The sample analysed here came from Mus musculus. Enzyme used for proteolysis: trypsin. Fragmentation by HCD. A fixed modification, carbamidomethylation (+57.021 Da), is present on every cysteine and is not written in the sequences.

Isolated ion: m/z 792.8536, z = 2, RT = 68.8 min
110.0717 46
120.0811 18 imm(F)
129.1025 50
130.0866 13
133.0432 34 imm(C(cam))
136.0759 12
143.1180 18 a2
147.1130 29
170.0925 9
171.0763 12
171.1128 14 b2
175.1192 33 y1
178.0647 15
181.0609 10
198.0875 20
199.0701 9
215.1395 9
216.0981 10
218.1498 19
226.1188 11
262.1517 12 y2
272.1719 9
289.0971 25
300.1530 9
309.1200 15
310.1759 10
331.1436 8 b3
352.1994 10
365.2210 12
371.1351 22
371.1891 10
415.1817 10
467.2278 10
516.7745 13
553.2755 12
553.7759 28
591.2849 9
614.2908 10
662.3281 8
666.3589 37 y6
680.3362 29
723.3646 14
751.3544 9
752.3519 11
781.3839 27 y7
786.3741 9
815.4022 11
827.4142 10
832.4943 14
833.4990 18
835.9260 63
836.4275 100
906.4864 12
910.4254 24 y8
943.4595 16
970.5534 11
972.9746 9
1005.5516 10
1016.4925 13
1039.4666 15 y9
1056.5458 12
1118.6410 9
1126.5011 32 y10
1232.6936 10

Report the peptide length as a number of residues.
14 residues long.

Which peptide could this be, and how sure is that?
GICQSEEN[+0.9840]GSFLSR (0.99)

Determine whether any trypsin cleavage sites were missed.
No, none.

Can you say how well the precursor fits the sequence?
Compared with the calculated m/z (792.8516), the error amounts to +2.6 ppm.